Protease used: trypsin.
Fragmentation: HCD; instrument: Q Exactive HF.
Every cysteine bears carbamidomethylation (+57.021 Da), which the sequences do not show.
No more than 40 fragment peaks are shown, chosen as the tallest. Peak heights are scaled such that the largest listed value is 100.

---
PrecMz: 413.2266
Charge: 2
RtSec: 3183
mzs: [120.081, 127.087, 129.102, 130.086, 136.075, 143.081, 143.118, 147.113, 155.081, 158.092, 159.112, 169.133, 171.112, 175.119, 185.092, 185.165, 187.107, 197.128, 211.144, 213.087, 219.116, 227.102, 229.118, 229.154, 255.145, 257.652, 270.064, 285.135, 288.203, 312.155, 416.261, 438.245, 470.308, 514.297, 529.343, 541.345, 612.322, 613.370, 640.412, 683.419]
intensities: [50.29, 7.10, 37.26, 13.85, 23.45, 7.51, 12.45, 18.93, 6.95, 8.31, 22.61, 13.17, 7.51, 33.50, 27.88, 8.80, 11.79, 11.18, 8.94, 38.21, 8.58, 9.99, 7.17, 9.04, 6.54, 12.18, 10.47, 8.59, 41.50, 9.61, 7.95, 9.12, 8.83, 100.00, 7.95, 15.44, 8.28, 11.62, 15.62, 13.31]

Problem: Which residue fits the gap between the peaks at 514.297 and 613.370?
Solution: The peaks are 99.073 apart, matching valine (V) with residue mass 99.068.

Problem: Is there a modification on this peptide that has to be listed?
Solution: No reportable modification.

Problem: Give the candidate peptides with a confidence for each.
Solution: DPVPEIR
Probability correct: 85%

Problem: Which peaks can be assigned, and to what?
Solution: 175.119: y1+ +R; 288.203: y2+ +I; 514.297: y4+ +PE; 257.652: y4++; 613.370: y5+ +V; 213.087: b2+ +DP; 312.155: b3+ +V; 158.092: y1-NH3+; 185.092: a2+; 169.133: int. PV-CO; 197.128: int. PV; 227.102: int. PE

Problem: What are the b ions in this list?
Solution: b2 and b3.